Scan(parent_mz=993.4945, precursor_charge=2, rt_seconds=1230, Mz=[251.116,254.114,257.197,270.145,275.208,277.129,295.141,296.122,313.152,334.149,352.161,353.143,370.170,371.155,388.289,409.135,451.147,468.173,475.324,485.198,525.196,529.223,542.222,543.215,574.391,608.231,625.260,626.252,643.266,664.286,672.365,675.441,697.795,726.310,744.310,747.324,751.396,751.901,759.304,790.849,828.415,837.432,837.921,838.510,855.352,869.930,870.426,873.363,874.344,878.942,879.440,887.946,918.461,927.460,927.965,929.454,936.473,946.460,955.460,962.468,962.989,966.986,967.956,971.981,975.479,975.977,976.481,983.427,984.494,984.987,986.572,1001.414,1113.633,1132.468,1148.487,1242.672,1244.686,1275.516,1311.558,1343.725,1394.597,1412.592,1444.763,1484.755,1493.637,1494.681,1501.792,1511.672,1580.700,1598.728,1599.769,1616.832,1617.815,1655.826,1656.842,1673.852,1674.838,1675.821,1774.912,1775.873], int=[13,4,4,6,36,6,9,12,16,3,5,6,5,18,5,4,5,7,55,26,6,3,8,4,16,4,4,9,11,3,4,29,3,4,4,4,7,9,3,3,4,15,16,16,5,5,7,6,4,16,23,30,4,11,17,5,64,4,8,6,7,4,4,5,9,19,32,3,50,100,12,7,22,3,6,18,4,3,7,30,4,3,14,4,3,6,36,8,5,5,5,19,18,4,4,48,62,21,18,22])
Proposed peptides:
* NPTGDGTTEQFYTVSIKK (near certain)
Molecular formula: C87H136N22O31 | Precursor error: +0.1 ppm | Protein's organism: Myxococcus xanthus | Observed mass: 1984.974 Da | Residues whose order the peaks leave open: none
What each peak is:
275.208 → y2
388.289 → y3
475.324 → y4
574.391 → y5
675.441 → y6
838.510 → y7
1113.633 → y9
1242.672 → y10
1343.725 → y11
672.365 → y11^2
1444.763 → y12
1501.792 → y13
751.396 → y13^2
1616.832 → y14
1673.852 → y15
837.432 → y15^2
1774.912 → y16
887.946 → y16^2
936.473 → y17^2
313.152 → b3
370.170 → b4
485.198 → b5
542.222 → b6
643.266 → b7
744.310 → b8
873.363 → b9
1001.414 → b10
1148.487 → b11
1311.558 → b12
1412.592 → b13
1511.672 → b14
1598.728 → b15
257.197 → y2-H2O
1484.755 → y13-NH3
1599.769 → y14-NH3
1655.826 → y15-H2O
1656.842 → y15-NH3
828.415 → y15-H2O^2
878.942 → y16-H2O^2
879.440 → y16-NH3^2
927.460 → y17-H2O^2
927.965 → y17-NH3^2
295.141 → b3-H2O
296.122 → b3-NH3
352.161 → b4-H2O
353.143 → b4-NH3
468.173 → b5-NH3
525.196 → b6-NH3
625.260 → b7-H2O
626.252 → b7-NH3
726.310 → b8-H2O
855.352 → b9-H2O
1394.597 → b13-H2O
1493.637 → b14-H2O
1580.700 → b15-H2O
984.494 → p-H2O^2
984.987 → p-NH3^2
371.155 → internal PTGD
529.223 → internal PTGDGT
751.901 → y13^2 13C

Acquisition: In terms of species, the sample is from Myxococcus xanthus DK 1622. Protease for the digest: trypsin. These are HCD spectra acquired on Orbitrap Exploris 480.